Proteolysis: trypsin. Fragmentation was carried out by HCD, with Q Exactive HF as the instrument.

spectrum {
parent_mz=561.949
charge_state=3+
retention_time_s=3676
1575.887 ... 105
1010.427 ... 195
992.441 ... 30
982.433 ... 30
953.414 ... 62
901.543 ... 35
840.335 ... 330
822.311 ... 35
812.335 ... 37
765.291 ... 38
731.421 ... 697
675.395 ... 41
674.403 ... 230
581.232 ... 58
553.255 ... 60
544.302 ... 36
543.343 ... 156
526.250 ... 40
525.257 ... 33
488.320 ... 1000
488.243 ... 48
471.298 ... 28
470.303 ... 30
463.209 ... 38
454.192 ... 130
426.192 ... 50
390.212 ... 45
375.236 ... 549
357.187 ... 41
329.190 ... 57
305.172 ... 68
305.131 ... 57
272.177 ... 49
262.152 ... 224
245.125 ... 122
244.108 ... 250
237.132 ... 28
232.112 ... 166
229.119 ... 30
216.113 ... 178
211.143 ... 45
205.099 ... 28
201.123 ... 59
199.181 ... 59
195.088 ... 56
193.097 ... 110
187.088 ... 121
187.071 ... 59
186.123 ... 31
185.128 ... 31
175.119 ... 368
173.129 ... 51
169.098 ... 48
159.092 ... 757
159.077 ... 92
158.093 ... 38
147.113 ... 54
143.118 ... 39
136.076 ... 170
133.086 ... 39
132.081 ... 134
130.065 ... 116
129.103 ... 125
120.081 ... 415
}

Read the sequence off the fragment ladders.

The precursor ion at m/z 561.949 carries charge 3+, so its neutral mass is 1682.825 Da.

y ions read from the C-terminal end; the starting point is water plus a proton (19.018):
y1 175.119: +156.101 = R
y2 262.152: +87.033 = S
y3 375.236: +113.084 = L/I
y4 488.320: +113.084 = L/I
y5 674.403: +186.083 = W
y6 731.421: +57.018 = G
y8 901.543: +170.122 = a gap (could be A + V, or G + L/I, in either order)
Beyond the last y ion, up to the whole peptide (MH+): 782.29 = residues not identified by this step

b ladder as read from the N-terminus, with a proton (1.007) as the base:
b 454.192: +453.185 = residues not identified by this step
b 553.255: +99.063 = V
b 840.335: +287.080 = residues not identified by this step
b 953.414: +113.079 = L/I
b 1010.427: +57.013 = G

Given the precursor mass, the b ion at 553.255 and the y ion at 901.543 break bonds that are 230.04 apart: a mass that would fit D + D
Given the precursor mass, the b ion at 840.335 and the y ion at 901.543 break bonds that are 57.04 apart: G

Combined: {453.185}V{230.04}GLGWLLSR. These steps give only the mass of each gap. Leu and Ile weigh the same, so both are written L.

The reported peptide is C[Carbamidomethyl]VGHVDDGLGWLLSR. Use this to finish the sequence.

453.185 = C[Carbamidomethyl]VGH (calculated 453.179)
230.04 = DD (calculated 230.054)
Whole peptide: calculated 1682.820 Da, measured 1682.825.

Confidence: very high, 99%
Fragment matches: y_1+ (175.119), y_2+ (262.152), y_3+ (375.236), y_4+ (488.320), y_5+ (674.403), y_6+ (731.421), y_8+ (901.543), b_4+ (454.192), b_5+ (553.255), b_8+ (840.335), b_9+ (953.414), b_10+ (1010.427), y_1-NH3+ (158.093), y_2-NH3+ (245.125), y_4-H2O+ (470.303), y_4-NH3+ (471.298), y_5-NH3++ (329.190), b_7-H2O+ (765.291), b_8-H2O+ (822.311), b_10-H2O+ (992.441), a_2+ (232.112), a_4+ (426.192), a_8+ (812.335), internal-LS-CO (173.129), internal-GH (195.088), internal-LS (201.123), internal-GW-CO (216.113), internal-GW (244.108), imm(W) (159.092)